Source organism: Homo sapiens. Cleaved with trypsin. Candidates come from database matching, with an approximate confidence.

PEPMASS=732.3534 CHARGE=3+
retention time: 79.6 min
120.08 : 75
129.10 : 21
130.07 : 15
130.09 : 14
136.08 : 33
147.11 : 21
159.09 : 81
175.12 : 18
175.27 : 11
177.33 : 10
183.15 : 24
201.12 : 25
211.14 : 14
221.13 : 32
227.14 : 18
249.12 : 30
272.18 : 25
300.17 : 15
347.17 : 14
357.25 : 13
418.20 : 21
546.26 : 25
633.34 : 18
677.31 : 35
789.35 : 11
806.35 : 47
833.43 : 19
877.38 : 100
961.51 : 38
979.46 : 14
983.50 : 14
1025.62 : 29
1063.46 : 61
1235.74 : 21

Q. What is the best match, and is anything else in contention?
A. TFLVESGVGELWAEMQAGDR
Conf.: 0.99
Other contenders: -

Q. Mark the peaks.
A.
175.12 y1
347.17 y3
418.20 y4
546.26 y5
677.31 y6
806.35 y7
877.38 y8
1063.46 y9
249.12 b2
833.43 b8
221.13 a2
272.18 int. LW-28
300.17 int. LW
120.08 imm. F
159.09 imm. W

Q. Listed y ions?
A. y1, y3, y4, y5, y6, y7, y8 and y9.

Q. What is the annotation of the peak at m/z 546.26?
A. At m/z 546.26: y5, corresponding to the last 5 residues (QAGDR), charge 1+.